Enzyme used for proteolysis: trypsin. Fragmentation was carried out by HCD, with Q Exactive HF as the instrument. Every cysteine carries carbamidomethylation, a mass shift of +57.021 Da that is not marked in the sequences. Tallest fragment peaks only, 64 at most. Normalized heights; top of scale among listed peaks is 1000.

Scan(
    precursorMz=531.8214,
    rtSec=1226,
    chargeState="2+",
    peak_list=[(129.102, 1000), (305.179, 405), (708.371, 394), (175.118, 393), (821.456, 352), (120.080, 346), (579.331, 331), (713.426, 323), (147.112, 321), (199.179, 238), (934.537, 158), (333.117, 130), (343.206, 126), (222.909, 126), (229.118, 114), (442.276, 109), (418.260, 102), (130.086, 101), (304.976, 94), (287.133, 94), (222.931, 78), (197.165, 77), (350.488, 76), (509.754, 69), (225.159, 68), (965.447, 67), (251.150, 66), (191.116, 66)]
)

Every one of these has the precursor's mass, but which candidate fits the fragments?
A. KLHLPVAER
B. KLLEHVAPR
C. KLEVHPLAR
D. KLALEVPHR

B (KLLEHVAPR). Tally of matched b and y ions: 3 for A, 7 for B, 3 for C and 3 for D.

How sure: confident
Peaks accounted for:
y1	175.12
y3	343.21
y4	442.28
y5	579.33
y6	708.37
y7	821.46
y8	934.54
b2-NH3	225.16